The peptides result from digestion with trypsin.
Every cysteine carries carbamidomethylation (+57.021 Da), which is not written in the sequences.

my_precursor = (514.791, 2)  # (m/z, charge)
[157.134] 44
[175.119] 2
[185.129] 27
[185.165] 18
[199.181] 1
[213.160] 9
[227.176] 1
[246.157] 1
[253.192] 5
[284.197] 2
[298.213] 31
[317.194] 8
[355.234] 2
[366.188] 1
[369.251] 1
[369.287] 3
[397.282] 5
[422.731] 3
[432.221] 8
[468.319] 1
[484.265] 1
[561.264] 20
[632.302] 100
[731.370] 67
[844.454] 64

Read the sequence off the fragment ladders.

The neutral mass calculated from the precursor m/z 514.791 and charge 2+ is 1027.567 Da.

The y ions, taken from the C-terminus, build up from water plus a proton (19.018):
y1 175.119: +156.101 = R
y2 246.157: +71.038 = A
y3 317.194: +71.037 = A
y4 432.221: +115.027 = D
y5 561.264: +129.043 = E
y6 632.302: +71.038 = A
y7 731.370: +99.068 = V
y8 844.454: +113.084 = L/I
Interval from the last y ion to the full peptide (MH+): 184.12 = a gap that may be A + L/I (this step gives no order)

The b series goes from the N-terminus, and its starting value is a proton (1.007):
b2 185.129: +184.122 = a gap that may be A + L/I (this step gives no order)
b3 298.213: +113.084 = L/I
b4 397.282: +99.069 = V
b5 468.319: +71.037 = A

Partial sequence: {184.122}LVAEDAAR. L is written for L/I.

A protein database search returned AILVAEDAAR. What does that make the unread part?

- AI: calculated 184.121, observed 184.122
Its calculated mass is 1027.566 Da, and the precursor gives 1027.567.

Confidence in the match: 0.99
Peak assignments: 157.134 -> a(2); 175.119 -> y(1); 185.129 -> b(2); 185.165 -> int(LV-CO); 199.181 -> int(IL-CO); 213.160 -> int(LV); 227.176 -> int(IL); 246.157 -> y(2); 284.197 -> int(LVA); 298.213 -> b(3); 317.194 -> y(3); 366.188 -> y(7)^2; 369.287 -> a(4); 397.282 -> b(4); 422.731 -> y(8)^2; 432.221 -> y(4); 468.319 -> b(5); 561.264 -> y(5); 632.302 -> y(6); 731.370 -> y(7); 844.454 -> y(8)